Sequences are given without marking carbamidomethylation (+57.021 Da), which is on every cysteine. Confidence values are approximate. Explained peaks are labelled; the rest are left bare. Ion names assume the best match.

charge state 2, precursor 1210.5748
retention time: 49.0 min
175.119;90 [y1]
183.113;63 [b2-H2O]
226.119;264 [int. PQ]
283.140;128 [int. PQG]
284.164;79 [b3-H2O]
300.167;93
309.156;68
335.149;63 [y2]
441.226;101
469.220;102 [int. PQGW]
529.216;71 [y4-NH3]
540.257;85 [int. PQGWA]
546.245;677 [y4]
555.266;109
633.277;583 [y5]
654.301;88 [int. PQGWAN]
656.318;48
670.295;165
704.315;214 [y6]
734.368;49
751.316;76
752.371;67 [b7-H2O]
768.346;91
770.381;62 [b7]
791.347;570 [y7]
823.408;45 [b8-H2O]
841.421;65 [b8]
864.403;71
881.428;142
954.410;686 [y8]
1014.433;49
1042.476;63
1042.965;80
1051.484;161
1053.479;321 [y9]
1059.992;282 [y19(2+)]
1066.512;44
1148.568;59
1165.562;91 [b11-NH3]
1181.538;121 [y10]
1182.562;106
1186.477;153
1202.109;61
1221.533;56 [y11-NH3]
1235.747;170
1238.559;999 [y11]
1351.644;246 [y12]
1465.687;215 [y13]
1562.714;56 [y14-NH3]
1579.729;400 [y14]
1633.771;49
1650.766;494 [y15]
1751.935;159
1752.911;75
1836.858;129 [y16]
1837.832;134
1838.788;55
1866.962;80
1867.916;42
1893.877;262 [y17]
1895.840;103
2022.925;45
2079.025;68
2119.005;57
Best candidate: VTTPQGWANNIGQVYSASPNCR (secure, 99%)
Precursor error: +0.5 ppm
Bonds covered: 17 of 21
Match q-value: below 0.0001

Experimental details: Organism: Frankia alni ACN14a. Recorded for this sample: strain: ACN14a. Proteolytic enzyme: trypsin. The data come from Q Exactive.